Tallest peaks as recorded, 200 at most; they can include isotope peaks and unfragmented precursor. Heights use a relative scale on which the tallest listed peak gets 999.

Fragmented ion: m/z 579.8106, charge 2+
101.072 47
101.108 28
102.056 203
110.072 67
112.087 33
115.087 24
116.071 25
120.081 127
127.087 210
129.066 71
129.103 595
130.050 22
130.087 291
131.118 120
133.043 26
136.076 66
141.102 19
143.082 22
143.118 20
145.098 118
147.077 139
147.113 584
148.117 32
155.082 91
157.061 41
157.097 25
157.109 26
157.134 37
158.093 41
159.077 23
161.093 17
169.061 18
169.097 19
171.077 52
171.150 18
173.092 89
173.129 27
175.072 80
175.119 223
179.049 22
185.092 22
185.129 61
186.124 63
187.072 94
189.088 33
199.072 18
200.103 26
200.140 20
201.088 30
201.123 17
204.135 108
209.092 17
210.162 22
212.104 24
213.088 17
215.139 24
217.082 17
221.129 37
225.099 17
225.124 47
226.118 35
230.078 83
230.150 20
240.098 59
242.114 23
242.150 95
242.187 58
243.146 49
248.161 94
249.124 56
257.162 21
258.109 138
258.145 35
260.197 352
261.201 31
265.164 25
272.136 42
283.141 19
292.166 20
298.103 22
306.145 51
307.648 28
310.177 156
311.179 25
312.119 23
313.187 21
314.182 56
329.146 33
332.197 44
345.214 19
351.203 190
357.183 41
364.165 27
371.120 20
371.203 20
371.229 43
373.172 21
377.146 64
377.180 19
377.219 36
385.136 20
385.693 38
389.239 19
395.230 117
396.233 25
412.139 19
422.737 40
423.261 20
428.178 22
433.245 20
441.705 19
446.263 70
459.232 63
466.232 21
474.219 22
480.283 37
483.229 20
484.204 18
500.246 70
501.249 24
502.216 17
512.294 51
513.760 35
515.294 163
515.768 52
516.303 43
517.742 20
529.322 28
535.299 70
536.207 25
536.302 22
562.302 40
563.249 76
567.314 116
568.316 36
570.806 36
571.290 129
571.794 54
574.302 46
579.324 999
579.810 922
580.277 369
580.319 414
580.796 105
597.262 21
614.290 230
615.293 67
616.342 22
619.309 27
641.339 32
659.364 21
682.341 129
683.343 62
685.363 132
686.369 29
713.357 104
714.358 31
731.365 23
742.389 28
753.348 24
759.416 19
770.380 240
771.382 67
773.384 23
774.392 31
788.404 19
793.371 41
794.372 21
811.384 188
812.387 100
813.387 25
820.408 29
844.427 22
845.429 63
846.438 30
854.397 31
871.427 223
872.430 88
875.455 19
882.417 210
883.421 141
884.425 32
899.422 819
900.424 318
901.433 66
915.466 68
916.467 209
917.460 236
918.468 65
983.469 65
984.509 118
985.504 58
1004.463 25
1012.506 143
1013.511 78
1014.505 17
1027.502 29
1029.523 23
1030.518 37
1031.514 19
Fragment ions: y1 +K (147.113); y2 +L (260.197); y3 +E (389.239); y4 +G (446.263); b2 +RD (272.136); b3 +V (371.203); b4 +E (500.246); b5 +N (614.290); b5++ (307.648); b6 +V (713.357); b6++ (357.183); b7 +G (770.380); b7++ (385.693); b8 +E (899.422); b9 +L (1012.506); y1-H2O (129.103); y1-NH3 (130.087); y2-H2O (242.187); y3-H2O (371.229); y9-H2O (984.509); b5-NH3 (597.262); b7-NH3 (753.348); b7-NH3++ (377.180); b8-NH3++ (441.705); a6 (685.363); a7 (742.389); a8 (871.427); parent-H2O++ (570.806); parent-NH3++ (571.290); parent++ (579.810); Imm-K (101.108); Imm-E (102.056); Imm-R-NH3 (112.087); y1 isotope (148.117); y2 isotope (261.201); b4 isotope (501.249); parent-NH3++ isotope (571.794); b5 isotope (615.293); a6 isotope (686.369); b6 isotope (714.358); b7 isotope (771.382); a8 isotope (872.430); b8 isotope (900.424); b8 2nd isotope (901.433); y9-H2O isotope (985.504); b9 isotope (1013.511); b9 2nd isotope (1014.505)
Match: RDVENVGELK - 99%
Molecular formula: C48H83N15O18
Calculated monoisotopic mass: 1157.6041 Da
Error: +2.2 ppm
Intensity explained: 41%
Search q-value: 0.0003
Measured neutral mass: 1157.607 Da
Cleavage: one end was not made by the enzyme
Order not shown by the fragments: R1-D2

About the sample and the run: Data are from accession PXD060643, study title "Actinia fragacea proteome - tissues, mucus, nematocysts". Sample species: Actinia fragacea. The sample: extract: SDT buffer protein extract, trypsin digest. Cleavage enzyme: trypsin. Instrument used: Q Exactive HF. Fragmentation used: HCD.